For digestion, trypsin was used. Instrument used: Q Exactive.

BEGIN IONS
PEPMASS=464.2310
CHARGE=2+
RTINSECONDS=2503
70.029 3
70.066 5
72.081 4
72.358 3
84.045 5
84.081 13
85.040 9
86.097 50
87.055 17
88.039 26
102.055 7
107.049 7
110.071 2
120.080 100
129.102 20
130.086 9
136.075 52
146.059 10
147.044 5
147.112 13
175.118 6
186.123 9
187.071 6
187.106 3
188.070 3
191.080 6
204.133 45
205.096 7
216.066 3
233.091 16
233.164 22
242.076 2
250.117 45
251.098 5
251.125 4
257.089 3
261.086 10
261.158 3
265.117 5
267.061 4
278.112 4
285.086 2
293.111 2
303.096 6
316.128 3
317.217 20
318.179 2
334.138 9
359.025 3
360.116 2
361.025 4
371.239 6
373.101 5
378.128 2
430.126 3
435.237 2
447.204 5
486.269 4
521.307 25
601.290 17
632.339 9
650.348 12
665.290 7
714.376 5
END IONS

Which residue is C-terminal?
Lysine, symbol K.

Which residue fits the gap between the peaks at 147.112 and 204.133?
The gap comes to 57.021. The residue that fits is glycine (G), residue mass 57.021.

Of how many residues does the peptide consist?
The peptide is 8 residues long.

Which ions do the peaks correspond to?
y1 at 147.112, y2 at 204.133, y3 at 317.217, y5 at 521.307, y5++ at 261.158, y6 at 650.348, b2 at 278.112, y1-H2O at 129.102, y1-NH3 at 130.086, y2-H2O at 186.123, y2-NH3 at 187.106, y6-H2O at 632.339, b2-NH3 at 261.086, a1 at 87.055, a2 at 250.117, int. EG at 187.071, int. GF at 205.096, int. YE-CO at 265.117, int. YE at 293.111, int. EGF-H2O at 316.128, int. GFL at 318.179, int. EGF at 334.138, immonium E-H2O at 84.045, immonium K-NH3 at 84.081, immonium L/I at 86.097, immonium E at 102.055, immonium F at 120.080, immonium Y at 136.075

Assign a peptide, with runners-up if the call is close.
NYEGFLGK (confidence 99%)

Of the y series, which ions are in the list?
y1, y2, y3, y5 and y6.